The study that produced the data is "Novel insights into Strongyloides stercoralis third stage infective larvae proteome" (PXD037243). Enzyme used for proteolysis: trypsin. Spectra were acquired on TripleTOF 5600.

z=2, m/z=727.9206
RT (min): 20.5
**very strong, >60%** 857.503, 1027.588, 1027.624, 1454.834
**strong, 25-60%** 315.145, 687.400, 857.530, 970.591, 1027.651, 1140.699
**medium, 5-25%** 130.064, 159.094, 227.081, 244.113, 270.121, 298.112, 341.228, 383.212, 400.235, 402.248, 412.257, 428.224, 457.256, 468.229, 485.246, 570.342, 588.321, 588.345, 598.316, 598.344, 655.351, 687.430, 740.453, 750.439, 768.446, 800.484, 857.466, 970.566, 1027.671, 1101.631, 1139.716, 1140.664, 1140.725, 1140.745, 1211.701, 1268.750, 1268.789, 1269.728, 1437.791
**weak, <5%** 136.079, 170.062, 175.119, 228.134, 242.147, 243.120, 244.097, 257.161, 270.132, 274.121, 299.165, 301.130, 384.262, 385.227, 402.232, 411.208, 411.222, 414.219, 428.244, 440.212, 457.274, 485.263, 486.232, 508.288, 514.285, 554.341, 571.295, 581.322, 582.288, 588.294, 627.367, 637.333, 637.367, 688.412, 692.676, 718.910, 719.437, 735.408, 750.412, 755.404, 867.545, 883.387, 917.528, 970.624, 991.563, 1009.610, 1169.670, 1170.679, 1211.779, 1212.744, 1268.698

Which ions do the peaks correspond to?
857.503 y8, 1454.834 precursor, 1027.588 y10, 315.145 b3, 687.400 y6, 970.591 y9, 1140.699 y11, 588.321 y5, 244.113 b2, 1268.750 y13, 402.248 y4, 598.344 b6, 800.484 y7, 159.094 imm(W), 768.446 b8, 457.256 a5, 570.342 a6, 485.246 b5, 428.224 b4, 400.235 a4, 655.351 b7, 750.439 b8-H2O, 740.453 a8, 228.134 GLG internal, 571.295 y5-NH3, 175.119 y1, 414.219 VWGA internal, 627.367 a7, 718.910 precursor-H2O++, 257.161 y2-NH3

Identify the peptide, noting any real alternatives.
1. WGALGLGIVWGAVR (0.99)

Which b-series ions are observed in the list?
b2, b3, b4, b5, b6, b7 and b8.

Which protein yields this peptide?
ATP synthase F(0) complex subunit e, mitochondrial (A0AAF5D8R5), residues 31 to 44; the same sequence is also encoded elsewhere (other genes: 1).

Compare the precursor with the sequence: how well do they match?
Expected m/z 727.9170; deviation +5.0 ppm.